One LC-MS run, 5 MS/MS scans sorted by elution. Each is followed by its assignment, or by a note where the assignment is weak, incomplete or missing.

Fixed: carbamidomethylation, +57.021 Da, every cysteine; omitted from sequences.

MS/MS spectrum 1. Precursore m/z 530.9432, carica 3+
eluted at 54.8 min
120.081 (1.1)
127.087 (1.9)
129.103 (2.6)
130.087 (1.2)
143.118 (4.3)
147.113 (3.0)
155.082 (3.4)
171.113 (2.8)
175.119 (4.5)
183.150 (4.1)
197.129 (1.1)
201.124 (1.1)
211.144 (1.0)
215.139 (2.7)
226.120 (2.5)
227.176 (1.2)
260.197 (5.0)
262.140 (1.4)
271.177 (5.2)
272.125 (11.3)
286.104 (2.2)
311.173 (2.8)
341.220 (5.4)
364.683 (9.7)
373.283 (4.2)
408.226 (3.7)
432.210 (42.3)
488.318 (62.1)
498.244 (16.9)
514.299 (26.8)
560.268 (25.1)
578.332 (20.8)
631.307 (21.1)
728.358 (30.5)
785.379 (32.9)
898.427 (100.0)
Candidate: GLTGPIGPP[Oxidation]GPAGAP[Oxidation]GDK, 75%
Explained peaks:
127.087 int. GP-CO
129.103 y1-H2O
130.087 y1-NH3
143.118 a2
147.113 y1
155.082 int. GP
171.113 b2
183.150 int. PI-CO
197.129 int. LT-H2O
211.144 int. PI
215.139 int. LT
226.120 int. GPA
262.140 y2
272.125 y6-NH3^2+
286.104 int. P[Oxidation]GD
311.173 b4-H2O
364.683 y8^2+
408.226 b5-H2O
432.210 y4
498.244 y11^2+
560.268 y6
578.332 b7-H2O
631.307 y7
728.358 y8
785.379 y9
898.427 y10

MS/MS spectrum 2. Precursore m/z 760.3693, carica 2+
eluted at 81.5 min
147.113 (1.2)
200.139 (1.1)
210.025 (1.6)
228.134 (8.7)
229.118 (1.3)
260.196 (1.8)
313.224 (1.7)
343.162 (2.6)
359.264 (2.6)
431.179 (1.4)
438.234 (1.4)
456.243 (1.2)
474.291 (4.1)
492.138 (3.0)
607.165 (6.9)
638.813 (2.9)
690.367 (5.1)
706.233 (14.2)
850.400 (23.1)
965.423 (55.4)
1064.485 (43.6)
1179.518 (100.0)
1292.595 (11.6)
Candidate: GGLLDVDCSEDVIK, 99%
Intensity explained: 90% | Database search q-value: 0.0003 | From protein: Clathrin heavy chain 1 (CLTC, Q00610) | Residues: 817-830 | Protein's organism: Homo sapiens
Explained peaks:
147.113 y1
200.139 a3
228.134 b3
229.118 int. LD
260.196 y2
359.264 y3
431.179 int. SEDV
438.234 b5-H2O
456.243 b5
474.291 y4
492.138 int. DCSE
690.367 y6
850.400 y7
965.423 y8
1064.485 y9
1179.518 y10
1292.595 y11

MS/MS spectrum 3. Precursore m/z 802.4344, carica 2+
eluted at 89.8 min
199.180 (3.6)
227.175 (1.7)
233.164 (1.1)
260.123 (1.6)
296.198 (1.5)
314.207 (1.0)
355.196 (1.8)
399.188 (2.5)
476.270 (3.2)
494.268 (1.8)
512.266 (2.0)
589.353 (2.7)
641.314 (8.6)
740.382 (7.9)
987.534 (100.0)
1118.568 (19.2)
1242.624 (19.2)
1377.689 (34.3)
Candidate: LLSATMPSDVLEVTK, 90%
Intensity explained: 86% | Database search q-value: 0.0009 | From protein: Eukaryotic initiation factor 4A-I (EIF4A1, P60842) | Residues: 211-225 | Protein's organism: Homo sapiens
Explained peaks:
199.180 a2
227.175 b2
260.123 int. SAT
296.198 b3-H2O
314.207 b3
399.188 int. PSDV
476.270 y4
494.268 y9^2+
512.266 int. PSDVL
589.353 y5
641.314 int. PSDVLE
987.534 y9
1118.568 y10
1377.689 y13

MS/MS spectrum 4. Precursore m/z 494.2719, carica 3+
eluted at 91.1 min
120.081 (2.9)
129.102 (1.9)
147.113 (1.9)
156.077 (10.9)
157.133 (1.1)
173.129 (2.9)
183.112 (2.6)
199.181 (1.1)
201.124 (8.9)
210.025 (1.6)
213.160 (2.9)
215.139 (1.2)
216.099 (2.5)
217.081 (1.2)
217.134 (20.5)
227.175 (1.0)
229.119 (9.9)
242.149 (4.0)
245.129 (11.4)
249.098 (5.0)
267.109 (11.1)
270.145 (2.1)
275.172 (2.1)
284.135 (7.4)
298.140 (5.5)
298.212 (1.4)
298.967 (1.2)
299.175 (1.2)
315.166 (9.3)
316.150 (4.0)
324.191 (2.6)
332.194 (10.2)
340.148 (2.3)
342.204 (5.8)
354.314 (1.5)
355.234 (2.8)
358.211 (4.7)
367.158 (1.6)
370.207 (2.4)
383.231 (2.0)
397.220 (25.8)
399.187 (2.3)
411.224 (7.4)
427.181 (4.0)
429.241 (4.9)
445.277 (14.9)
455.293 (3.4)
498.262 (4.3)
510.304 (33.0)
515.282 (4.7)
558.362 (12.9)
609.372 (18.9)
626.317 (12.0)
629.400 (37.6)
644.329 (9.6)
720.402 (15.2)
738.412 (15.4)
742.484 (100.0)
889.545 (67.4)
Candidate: VESLSQVEVILQH, 99%
Intensity explained: 38% | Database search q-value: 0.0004 | From protein: Laminin subunit beta-1 (LAMB1, P07942) | Residues: 1551-1563 | Protein's organism: Homo sapiens
Explained peaks:
156.077 y1
201.124 a2
229.119 b2
267.109 y2-NH3
284.135 y2
298.140 b3-H2O
315.166 int. SQV
316.150 b3
324.191 int. EVI-H2O
342.204 int. EVI
355.234 int. ILQ
397.220 y3
411.224 b4-H2O
510.304 y4
609.372 y5
626.317 b6-H2O
644.329 b6
720.402 y6-H2O
738.412 y6

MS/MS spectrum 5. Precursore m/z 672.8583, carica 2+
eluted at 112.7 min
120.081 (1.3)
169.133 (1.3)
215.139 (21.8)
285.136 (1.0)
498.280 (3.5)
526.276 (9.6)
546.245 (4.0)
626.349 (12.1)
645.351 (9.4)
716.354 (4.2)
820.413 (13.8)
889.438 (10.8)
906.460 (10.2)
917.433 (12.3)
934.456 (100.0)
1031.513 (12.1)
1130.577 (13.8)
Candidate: FAGLHFFNPVPV, 90%
Intensity explained: 84% | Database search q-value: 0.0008 | From protein: Hydroxyacyl-coenzyme A dehydrogenase, mitochondrial (HADH, Q16836) | Residues: 166-177 | Protein's organism: Homo sapiens
Explained peaks:
120.081 imm(F)
215.139 y2
285.136 int. HF
498.280 a5
526.276 b5
546.245 int. HFFN
820.413 b7
906.460 a8
917.433 b8-NH3
934.456 b8
1031.513 b9
1130.577 b10

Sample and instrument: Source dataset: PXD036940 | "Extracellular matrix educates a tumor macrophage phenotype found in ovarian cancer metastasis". The sample material stems from Homo sapiens. The study asks whether the tumor extracellular matrix directly educates tumor-associated macrophage phenotypes in ovarian cancer omental metastasis. Patient metastatic tissues were decellularized, and their ECM composition was profiled by ECM-focused proteomics; these profiles were grouped into ECM composition groups and related to disease score and immune cell counts. Monocytes were then cultured on the decellularized tissues. Conditions of this sample: clinical group: ovarian cancer metastasis; extract: ECM enrichment, urea solubilization, trypsin digest. Digestion of the proteins employed trypsin. The data come from Q Exactive.